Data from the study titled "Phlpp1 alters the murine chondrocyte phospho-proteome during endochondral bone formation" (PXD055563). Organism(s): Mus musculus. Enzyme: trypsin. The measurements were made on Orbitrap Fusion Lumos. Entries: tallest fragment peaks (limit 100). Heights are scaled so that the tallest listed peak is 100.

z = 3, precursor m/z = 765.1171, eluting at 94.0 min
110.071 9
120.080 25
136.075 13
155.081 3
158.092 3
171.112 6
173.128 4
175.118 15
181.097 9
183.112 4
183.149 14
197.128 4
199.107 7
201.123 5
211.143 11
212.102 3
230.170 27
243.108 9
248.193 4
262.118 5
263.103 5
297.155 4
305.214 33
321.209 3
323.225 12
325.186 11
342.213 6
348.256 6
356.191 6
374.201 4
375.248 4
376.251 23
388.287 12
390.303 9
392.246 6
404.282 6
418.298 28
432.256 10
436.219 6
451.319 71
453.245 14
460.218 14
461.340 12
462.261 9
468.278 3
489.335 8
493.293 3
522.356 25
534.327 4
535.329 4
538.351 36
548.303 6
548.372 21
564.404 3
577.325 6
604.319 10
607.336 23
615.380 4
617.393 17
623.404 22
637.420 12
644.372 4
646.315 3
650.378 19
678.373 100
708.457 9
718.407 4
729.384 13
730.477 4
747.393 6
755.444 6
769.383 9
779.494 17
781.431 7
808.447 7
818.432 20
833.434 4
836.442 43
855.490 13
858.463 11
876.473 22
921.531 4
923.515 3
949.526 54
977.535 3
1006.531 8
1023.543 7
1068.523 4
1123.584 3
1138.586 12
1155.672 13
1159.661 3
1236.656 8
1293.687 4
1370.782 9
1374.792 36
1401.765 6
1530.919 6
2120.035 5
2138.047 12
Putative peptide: [TMTpro]-ASNTSALPINQIAAVSK[TMTpro]
How sure: near certain, 99%
Theoretical neutral mass: 2292.3298 Da | Explained intensity: 42% | Bond coverage: 12 of 16 | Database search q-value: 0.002 | Neutral mass: 2292.329 Da | Order not fixed by the main ion series: S2-N3, S5-A6, P8-I9, N10-Q11
Fragment assignments: whole tag 305.214, int PIN 325.186, a1 348.256, int INQ 356.191, b1 376.251, y1 451.319, int PINQ 453.245, y2 538.351, b3 577.325, y9-H2O^2 615.380, y3 637.420, a4 650.378, b4 678.373, y4 708.457, b5-H2O 747.393, y5 779.494, a6 808.447, b6-H2O 818.432, b6 836.442, a7 921.531, b7 949.526, b9 1159.661, b11 1401.765